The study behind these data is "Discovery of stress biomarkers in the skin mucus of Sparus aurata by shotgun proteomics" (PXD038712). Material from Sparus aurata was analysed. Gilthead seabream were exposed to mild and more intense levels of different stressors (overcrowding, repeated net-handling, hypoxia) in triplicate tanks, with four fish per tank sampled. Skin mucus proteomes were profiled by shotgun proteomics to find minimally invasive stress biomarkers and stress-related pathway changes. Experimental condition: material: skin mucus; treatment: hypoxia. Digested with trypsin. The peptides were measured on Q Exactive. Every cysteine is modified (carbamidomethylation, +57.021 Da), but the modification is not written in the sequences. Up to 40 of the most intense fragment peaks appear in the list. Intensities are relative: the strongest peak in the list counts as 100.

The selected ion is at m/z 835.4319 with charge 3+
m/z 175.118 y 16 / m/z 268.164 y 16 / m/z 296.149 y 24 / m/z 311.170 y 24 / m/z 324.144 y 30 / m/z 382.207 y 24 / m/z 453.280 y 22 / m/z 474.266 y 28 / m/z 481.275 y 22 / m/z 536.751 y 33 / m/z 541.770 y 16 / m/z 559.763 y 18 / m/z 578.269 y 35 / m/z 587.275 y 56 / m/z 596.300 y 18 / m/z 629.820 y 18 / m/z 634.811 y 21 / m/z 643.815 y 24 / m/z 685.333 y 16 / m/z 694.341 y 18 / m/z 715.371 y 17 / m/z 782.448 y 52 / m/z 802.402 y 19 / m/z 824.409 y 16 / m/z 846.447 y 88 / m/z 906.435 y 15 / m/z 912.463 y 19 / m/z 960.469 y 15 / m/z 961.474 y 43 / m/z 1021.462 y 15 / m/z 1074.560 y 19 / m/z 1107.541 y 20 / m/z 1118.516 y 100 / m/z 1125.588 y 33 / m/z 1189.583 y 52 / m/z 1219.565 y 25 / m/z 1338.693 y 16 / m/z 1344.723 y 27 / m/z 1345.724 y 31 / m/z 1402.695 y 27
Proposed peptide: VTSVIYHPSQSVVFSASPDNTIR
Probability: 60%
Explained peaks: y11-NH3 (1189.583) | y10 (1107.541) | y7 (802.402) | y6 (715.371) | y1 (175.118) | y9 (960.469)
Probable second peptide in the scan: HYNRVELCTLTPDTIEDDSVK, 3+, precursor 835.73. Ions: y8 (906.435) | b7 (912.463) | y9 (1021.462) | y10 (1118.516) | y11 (1219.565)